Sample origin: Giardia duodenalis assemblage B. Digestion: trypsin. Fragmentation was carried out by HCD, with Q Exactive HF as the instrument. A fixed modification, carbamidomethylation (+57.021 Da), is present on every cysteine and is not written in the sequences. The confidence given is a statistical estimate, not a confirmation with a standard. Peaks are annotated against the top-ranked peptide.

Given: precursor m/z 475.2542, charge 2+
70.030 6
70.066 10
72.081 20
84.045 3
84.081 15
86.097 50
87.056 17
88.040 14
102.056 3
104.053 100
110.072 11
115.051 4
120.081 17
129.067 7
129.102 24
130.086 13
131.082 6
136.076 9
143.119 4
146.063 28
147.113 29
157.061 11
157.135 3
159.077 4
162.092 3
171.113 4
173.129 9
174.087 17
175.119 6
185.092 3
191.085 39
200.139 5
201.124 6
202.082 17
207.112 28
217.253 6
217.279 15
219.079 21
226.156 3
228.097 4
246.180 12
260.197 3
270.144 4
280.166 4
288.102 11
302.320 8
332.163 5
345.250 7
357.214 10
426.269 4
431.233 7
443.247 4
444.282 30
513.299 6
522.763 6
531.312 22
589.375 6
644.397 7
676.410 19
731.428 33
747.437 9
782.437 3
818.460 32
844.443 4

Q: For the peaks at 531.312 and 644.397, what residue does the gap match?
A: Peak-to-peak difference 113.085; matches leucine or isoleucine (L/I), residue mass 113.084.

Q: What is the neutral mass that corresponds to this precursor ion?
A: First m/z − 1.00728, then × 2: 948.494 Da.

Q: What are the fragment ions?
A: 70.066 -> imm P; 84.081 -> imm K-NH3; 86.097 -> imm L/I; 104.053 -> imm M; 129.102 -> y1-H2O; 130.086 -> y1-NH3; 147.113 -> y1; 173.129 -> internal-SL-CO; 185.092 -> internal-SP; 191.085 -> a2; 201.124 -> internal-SL; 219.079 -> b2; 260.197 -> y2; 288.102 -> b3-H2O; 357.214 -> y7-H2O++; 426.269 -> y4-H2O; 444.282 -> y4; 513.299 -> y5-H2O; 531.312 -> y5; 644.397 -> y6; 731.428 -> y7; 818.460 -> y8

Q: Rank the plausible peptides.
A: MSSLSPSLK
Certainty: firm, 99%

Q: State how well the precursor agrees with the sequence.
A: Theoretical m/z 475.2548; mass error -1.2 ppm.